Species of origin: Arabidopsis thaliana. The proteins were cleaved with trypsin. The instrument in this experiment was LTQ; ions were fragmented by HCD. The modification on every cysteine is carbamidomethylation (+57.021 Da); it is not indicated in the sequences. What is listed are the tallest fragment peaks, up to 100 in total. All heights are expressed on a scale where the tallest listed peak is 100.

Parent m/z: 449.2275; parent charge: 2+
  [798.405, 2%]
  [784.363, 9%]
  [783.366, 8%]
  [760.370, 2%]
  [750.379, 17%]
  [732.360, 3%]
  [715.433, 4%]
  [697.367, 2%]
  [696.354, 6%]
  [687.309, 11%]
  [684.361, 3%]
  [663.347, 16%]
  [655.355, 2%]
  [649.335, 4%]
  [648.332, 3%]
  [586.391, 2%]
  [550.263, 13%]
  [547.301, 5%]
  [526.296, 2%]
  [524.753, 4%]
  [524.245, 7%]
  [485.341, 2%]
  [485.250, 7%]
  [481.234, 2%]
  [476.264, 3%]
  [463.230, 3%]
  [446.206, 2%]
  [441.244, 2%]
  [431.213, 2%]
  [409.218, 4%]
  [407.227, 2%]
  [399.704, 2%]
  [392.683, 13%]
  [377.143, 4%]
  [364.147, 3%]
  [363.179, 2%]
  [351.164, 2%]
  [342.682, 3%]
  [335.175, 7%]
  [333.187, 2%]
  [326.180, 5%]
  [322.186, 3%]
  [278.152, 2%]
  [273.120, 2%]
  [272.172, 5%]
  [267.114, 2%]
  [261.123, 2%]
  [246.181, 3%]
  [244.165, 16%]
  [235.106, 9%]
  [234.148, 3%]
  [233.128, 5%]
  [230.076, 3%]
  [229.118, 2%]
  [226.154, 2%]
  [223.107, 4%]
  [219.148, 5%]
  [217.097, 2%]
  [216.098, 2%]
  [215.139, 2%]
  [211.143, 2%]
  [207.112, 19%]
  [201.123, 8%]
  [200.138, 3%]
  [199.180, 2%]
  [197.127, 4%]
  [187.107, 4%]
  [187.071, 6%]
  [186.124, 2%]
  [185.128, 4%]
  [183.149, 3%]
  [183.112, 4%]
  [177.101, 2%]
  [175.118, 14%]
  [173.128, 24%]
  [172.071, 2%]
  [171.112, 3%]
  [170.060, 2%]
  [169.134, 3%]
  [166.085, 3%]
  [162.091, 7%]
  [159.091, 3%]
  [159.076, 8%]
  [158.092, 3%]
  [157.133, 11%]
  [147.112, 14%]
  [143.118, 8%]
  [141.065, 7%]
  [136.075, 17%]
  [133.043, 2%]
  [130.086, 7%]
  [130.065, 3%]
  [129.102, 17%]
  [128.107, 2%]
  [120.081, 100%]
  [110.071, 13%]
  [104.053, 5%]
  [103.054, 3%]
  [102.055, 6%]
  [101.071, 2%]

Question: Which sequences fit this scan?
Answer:
1. IPYDSFR	high

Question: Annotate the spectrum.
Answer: 120.081 = Imm-F, 136.075 = Imm-Y, 158.092 = y1-NH3, 175.118 = y1, 183.149 = a2, 211.143 = b2, 322.186 = y2, 392.683 = y6++, 409.218 = y3, 524.245 = y4, 687.309 = y5, 784.363 = y6
Another precursor seems to contribute: FSLSQGMK, charge 2, m/z 449.23; its peaks: 147.112 = y1, 235.106 = b2, 278.152 = y2, 335.175 = y3, 463.230 = y4, 550.263 = y5, 663.347 = y6, 750.379 = y7